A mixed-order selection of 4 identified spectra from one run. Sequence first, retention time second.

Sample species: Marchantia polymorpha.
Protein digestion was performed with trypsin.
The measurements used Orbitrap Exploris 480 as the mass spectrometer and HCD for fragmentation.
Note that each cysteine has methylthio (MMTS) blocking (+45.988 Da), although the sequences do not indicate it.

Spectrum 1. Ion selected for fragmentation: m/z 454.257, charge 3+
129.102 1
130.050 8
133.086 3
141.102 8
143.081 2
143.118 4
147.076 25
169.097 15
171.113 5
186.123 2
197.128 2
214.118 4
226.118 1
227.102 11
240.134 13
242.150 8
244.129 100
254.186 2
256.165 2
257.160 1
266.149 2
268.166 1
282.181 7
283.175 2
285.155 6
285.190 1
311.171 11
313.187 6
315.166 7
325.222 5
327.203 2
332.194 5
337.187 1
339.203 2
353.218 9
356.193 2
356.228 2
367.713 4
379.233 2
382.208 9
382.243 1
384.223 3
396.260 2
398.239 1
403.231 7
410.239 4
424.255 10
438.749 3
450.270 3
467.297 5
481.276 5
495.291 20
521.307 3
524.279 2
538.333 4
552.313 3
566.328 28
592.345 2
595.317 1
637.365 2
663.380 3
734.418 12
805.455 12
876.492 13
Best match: APAIAAAPAAAVAAPQ (0.99)
Ions assigned: 147.076: y(1), 244.129: y(2), 315.166: y(3), 169.097: b(2), 240.134: b(3), 353.218: b(4), 424.255: b(5), 495.291: b(6), 566.328: b(7), 663.380: b(8), 734.418: b(9), 805.455: b(10), 876.492: b(11), 130.050: y(1)-NH3, 226.118: y(2)-H2O, 227.102: y(2)-NH3, 141.102: a(2), 325.222: a(4), 396.260: a(5), 467.297: a(6), 538.333: a(7), 143.081: int. AA, 143.118: int. AV-CO, 171.113: int. AV, 214.118: int. AAA, 242.150: int. AAV, 256.165: int. AIA, 282.181: int. PAI, 311.171: int. AAAP, 313.187: int. AAAV, 327.203: int. AIAA, 339.203: int. VAAP, 410.239: int. PAAAV, 481.276: int. PAAAVA
RT (min): 73.6

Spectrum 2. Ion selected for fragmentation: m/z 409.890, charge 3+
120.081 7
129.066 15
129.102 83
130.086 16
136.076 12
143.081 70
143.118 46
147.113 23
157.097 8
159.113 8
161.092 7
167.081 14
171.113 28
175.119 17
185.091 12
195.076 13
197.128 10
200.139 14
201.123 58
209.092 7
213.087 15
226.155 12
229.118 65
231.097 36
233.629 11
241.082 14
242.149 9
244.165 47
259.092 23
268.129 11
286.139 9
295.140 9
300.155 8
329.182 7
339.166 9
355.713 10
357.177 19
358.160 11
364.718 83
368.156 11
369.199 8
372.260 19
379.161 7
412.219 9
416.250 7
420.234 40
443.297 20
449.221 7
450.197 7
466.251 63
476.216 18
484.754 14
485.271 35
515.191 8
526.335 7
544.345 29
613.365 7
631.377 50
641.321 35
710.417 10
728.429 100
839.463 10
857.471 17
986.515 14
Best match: AAVEEPSTAKPK (0.99)
Ions assigned: 147.113: y(1), 244.165: y(2), 372.260: y(3), 443.297: y(4), 544.345: y(5), 631.377: y(6), 728.429: y(7), 364.718: y(7)++, 857.471: y(8), 986.515: y(9), 143.081: b(2), 242.149: b(3), 129.102: y(1)-H2O, 130.086: y(1)-NH3, 226.155: y(2)-H2O, 526.335: y(5)-H2O, 613.365: y(6)-H2O, 710.417: y(7)-H2O, 355.713: y(7)-H2O++, 839.463: y(8)-H2O, 420.234: y(8)-H2O++, 484.754: y(9)-H2O++, 143.118: int. AV-CO, 157.097: int. PS-CO, 167.081: int. PS-H2O, 171.113: int. AV, 185.091: int. PS, 200.139: int. AK, 201.123: int. VE-CO, 229.118: int. VE, 231.097: int. EE-CO, 241.082: int. EE-H2O, 259.092: int. EE, 268.129: int. PST-H2O, 286.139: int. PST, 300.155: int. AVE, 357.177: int. PSTA, 358.160: int. VEE, 485.271: int. PSTAK
RT (min): 22.1

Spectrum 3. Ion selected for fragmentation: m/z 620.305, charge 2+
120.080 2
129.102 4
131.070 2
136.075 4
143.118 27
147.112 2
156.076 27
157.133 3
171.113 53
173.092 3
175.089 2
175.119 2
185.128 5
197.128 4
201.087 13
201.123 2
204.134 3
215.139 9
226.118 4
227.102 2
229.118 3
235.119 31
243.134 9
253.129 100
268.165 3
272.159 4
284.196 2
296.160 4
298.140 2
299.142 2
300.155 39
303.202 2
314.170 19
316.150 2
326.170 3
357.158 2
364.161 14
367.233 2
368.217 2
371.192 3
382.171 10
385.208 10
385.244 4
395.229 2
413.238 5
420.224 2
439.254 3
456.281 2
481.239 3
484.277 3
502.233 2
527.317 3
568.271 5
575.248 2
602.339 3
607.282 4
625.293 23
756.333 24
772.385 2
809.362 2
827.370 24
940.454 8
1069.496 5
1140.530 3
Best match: VAELAMGSVEPH (0.99)
Ions assigned: 156.076: y(1), 253.129: y(2), 382.171: y(3), 481.239: y(4), 568.271: y(5), 625.293: y(6), 756.333: y(7), 827.370: y(8), 940.454: y(9), 1069.496: y(10), 1140.530: y(11), 171.113: b(2), 300.155: b(3), 413.238: b(4), 484.277: b(5), 235.119: y(2)-H2O, 364.161: y(3)-H2O, 607.282: y(6)-H2O, 809.362: y(8)-H2O, 395.229: b(4)-H2O, 143.118: a(2), 272.159: a(3), 385.244: a(4), 456.281: a(5), 157.133: int. LA-CO, 173.092: int. AE-CO, 185.128: int. LA, 201.087: int. AE, 201.123: int. VE-CO, 215.139: int. EL-CO, 227.102: int. EP, 229.118: int. VE, 243.134: int. EL, 296.160: int. AEL-H2O, 298.140: int. SVE-H2O, 314.170: int. AEL, 316.150: int. SVE, 326.170: int. VEP, 385.208: int. AELA
RT (min): 66.0

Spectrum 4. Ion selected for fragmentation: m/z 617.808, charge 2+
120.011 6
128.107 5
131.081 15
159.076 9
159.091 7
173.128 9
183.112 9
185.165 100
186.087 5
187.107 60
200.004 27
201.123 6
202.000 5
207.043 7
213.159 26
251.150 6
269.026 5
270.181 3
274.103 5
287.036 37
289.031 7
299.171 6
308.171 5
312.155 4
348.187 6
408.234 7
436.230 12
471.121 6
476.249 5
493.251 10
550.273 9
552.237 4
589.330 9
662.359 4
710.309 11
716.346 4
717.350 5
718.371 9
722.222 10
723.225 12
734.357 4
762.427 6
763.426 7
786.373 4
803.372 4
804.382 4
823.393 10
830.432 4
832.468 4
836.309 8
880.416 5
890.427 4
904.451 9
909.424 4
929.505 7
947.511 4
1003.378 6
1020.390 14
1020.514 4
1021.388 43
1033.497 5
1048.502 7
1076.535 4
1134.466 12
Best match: SADEAVHIGPAPA (0.99)
Ions assigned: 187.107: y(2), 662.359: y(7), 832.468: y(9), 1076.535: y(11), 159.076: b(2), 274.103: b(3), 710.309: b(7), 823.393: b(8), 880.416: b(9), 1048.502: b(11), 131.081: a(2), 1020.514: a(11)
RT (min): 55.3